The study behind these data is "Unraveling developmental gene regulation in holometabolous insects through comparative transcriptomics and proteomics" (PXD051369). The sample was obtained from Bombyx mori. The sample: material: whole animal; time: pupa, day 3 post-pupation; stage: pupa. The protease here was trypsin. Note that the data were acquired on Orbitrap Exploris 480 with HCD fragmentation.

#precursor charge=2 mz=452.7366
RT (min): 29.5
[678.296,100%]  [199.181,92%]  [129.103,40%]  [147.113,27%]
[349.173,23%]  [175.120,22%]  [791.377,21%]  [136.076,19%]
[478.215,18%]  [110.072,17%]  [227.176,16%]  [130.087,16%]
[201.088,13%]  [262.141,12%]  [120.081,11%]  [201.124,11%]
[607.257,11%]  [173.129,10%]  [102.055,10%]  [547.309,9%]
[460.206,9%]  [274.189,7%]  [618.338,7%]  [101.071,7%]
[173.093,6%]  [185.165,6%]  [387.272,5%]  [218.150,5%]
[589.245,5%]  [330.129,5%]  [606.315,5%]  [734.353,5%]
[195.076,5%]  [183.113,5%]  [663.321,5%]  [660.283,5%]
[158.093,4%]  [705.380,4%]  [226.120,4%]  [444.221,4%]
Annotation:
147.113: y1
262.141: y2
349.173: y3
478.215: y4
607.257: y5
678.296: y6
791.377: y7
227.176: b2
129.103: y1-18
130.087: y1-17
460.206: y4-18
589.245: y5-18
660.283: y6-18
199.181: a2
444.221: parent-17^2
173.093: internal AE-28
201.088: internal AE
330.129: internal AEE
102.055: imm. E
Matches:
1. LIAEESDK - secure, 99%
Modified residues: none
Molecular formula: C38H65N9O16
Calculated mass: 903.4549 Da
Precursor mass error: +4.1 ppm
Share of listed intensity explained: 71%
Bond coverage: 7 of 7
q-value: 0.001
Measured neutral mass: 903.459 Da
Order taken from the database: none